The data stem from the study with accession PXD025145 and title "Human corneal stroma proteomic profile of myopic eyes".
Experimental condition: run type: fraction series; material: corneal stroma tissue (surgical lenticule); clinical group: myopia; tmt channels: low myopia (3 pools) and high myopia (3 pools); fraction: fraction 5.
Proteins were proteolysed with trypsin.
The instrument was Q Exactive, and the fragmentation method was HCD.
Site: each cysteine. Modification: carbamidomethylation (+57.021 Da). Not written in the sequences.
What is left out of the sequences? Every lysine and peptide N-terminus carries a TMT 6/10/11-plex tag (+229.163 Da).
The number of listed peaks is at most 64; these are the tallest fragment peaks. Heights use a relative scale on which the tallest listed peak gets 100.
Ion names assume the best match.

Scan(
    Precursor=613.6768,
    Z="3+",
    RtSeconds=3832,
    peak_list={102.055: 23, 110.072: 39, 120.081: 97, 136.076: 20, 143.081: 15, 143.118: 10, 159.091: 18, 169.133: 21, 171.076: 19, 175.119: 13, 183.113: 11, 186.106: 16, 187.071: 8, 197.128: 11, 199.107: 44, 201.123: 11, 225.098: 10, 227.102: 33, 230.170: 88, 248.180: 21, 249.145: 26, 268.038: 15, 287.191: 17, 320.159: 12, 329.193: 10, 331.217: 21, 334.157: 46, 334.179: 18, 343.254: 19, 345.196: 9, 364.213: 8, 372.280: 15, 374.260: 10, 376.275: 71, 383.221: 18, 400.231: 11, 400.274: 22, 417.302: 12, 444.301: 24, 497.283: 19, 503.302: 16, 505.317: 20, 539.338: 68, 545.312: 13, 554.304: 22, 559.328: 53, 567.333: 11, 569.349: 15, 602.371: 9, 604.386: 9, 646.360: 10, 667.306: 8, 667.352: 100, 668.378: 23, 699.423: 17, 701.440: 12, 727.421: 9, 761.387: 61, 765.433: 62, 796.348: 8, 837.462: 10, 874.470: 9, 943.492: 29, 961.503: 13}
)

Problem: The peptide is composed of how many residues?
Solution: A total of 12 residues.

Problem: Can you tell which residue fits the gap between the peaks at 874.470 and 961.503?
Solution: The residue matching the gap of 87.033 is serine (S), residue mass 87.032.

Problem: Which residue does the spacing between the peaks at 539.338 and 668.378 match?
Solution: A difference of 129.040 is observed; it matches glutamate (E), residue mass 129.043.

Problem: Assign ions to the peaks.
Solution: 230.170 = tag ion, 376.275 = y1, 539.338 = y2, 765.433 = y4, 761.387 = b5, 559.328 = b3, 943.492 = b7-H2O, 444.301 = b2, 668.378 = y3, 102.055 = immonium E, 331.217 = b1, 136.076 = immonium Y, 383.221 = y4++, 961.503 = b7, 646.360 = b4, 874.470 = b6

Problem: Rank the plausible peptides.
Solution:
  TIN(+0.98)SDISIPEYK, probability 99%

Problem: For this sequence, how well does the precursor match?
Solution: Computed m/z 613.6766, giving +0.4 ppm error.